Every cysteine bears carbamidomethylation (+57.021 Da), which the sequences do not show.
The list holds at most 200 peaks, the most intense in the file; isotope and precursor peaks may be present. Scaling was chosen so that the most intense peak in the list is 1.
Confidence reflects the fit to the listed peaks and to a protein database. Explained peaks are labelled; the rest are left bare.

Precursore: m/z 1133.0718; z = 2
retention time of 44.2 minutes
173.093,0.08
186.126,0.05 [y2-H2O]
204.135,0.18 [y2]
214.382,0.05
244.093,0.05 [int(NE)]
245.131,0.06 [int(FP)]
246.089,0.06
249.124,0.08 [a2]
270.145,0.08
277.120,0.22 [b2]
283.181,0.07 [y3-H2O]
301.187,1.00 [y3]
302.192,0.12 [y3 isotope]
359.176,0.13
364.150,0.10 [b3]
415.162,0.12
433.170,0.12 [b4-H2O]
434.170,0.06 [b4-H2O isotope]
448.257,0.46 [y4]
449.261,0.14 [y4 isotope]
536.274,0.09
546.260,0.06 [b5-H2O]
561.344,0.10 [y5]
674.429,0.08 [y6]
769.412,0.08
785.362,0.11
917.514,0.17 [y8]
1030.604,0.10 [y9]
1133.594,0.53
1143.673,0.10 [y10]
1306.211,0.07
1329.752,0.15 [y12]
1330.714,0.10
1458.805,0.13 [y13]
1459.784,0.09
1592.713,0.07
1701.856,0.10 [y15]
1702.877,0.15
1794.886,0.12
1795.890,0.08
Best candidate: FESSINEEGELIQDIIFPGK
Reliability: firm, 99%
Runners-up: nothing close
Mass error: +3.4 ppm; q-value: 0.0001; Neutral mass: 2264.129 Da; Order not shown by the fragments: F1-E2, S4-I5, N6-E7, G9-E10, Q13-D14, G19-K20

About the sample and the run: Sample conditions: organism: Plasmodium falciparum; strain: NF54; extract: streptavidin pull-down of biotinylated proteins; method: nanoLC-MS/MS Orbitrap Exploris 480 DDA positive mode. Digested with trypsin. The fragmentation method was HCD.